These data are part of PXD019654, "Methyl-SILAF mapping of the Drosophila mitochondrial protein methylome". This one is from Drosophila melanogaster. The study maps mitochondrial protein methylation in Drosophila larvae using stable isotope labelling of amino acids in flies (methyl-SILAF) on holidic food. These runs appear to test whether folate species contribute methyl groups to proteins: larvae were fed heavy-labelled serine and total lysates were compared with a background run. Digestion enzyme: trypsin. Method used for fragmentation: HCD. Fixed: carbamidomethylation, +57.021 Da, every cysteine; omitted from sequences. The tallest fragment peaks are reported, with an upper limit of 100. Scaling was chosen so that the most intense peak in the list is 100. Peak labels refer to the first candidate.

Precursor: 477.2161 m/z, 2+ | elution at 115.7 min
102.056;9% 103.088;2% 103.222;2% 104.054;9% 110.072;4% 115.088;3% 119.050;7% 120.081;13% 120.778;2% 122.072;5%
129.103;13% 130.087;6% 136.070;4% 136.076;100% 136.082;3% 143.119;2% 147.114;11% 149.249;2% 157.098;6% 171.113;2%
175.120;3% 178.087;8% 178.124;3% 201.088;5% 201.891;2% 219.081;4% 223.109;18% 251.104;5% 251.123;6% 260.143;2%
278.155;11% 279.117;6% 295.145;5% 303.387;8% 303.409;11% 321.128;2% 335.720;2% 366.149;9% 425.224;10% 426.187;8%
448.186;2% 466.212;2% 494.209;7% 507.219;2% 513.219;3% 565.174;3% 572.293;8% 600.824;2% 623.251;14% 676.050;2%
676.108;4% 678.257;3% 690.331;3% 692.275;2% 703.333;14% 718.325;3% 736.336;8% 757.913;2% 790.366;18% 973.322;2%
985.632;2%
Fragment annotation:
y1: 147.114
y2: 278.155
y3: 425.224
y4: 572.293
y5: 703.333
y6: 790.366
b2: 251.104
y1-H2O: 129.103
y1-NH3: 130.087
y2-H2O: 260.143
a2: 223.109
SM internal: 219.081
MF-CO internal: 251.123
MF internal: 279.117
FF internal: 295.145
SMF internal: 366.149
MFF internal: 426.187
SMFF internal: 513.219
immonium M: 104.054
immonium F: 120.081
immonium Y: 136.076
Assignment: YSMFFMK
Probability correct: 90%
Modified residues: none
Chemical formula: C46H64N8O10S2
Theoretical neutral mass: 952.4187 Da
Mass error: -1.1 ppm
Share of listed intensity explained: 64%
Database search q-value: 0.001
Protein match: Sulfide:quinone oxidoreductase, mitochondrial (Sqor, Q9VZF6)
Residues: 415-421
Species: Drosophila melanogaster
Precursor neutral mass: 952.418 Da